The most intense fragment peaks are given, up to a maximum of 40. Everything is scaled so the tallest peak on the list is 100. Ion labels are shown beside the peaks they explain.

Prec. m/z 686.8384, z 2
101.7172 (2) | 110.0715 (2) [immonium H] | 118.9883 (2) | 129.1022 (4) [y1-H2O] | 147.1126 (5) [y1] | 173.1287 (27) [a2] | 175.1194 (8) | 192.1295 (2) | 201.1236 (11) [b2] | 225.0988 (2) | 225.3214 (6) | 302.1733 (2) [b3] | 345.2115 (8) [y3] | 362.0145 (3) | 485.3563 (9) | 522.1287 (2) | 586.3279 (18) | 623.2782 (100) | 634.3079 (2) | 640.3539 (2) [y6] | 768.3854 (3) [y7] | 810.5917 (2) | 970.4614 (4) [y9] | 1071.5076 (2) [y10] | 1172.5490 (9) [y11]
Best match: TVTTSDQASHPTK (confident, 99%)
Formula: C56H93N17O23 | Error: -0.6 ppm | Intensity explained: 33% | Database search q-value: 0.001 | From protein: Methionine aminopeptidase 1 (MAP1, Q01662) | Location: 7-19 | Organism: Saccharomyces cerevisiae | Measured neutral mass: 1371.662 Da

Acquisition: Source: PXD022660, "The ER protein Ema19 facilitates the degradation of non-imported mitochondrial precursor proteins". The study's record names Chlamydomonas reinhardtii and Saccharomyces cerevisiae. Sample conditions: material: cell lysate; medium: full medium with 2% glucose; extract: GFP-Trap co-immunoprecipitation, on-bead tryptic digest. Digestion: trypsin. The instrument used was Q Exactive HF. Fragment peaks have been charge-reduced to 1+ wherever their charge could be determined.